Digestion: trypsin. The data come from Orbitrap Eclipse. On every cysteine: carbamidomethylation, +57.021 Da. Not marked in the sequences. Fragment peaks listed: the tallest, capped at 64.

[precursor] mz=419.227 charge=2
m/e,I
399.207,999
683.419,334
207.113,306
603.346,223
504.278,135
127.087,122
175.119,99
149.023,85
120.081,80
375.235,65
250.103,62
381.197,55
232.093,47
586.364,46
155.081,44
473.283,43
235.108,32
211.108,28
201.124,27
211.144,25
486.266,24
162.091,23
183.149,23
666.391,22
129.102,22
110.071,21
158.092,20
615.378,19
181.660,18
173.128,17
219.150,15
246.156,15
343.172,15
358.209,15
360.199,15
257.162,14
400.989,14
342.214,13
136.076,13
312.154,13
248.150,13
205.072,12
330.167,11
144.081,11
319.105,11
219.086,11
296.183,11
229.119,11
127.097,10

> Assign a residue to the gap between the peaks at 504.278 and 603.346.
It works out to 99.068, which fits valine (V) (residue mass 99.068).

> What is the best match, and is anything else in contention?
SFVETVR
ID confidence: firm

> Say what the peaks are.
120.081 is F immonium | 158.092 is y1-NH3 | 175.119 is y1 | 207.113 is a2 | 235.108 is b2 | 257.162 is y2-NH3 | 312.154 is internal VET-H2O | 330.167 is internal VET | 358.209 is y3-NH3 | 375.235 is y3 | 486.266 is y4-H2O | 504.278 is y4 | 603.346 is y5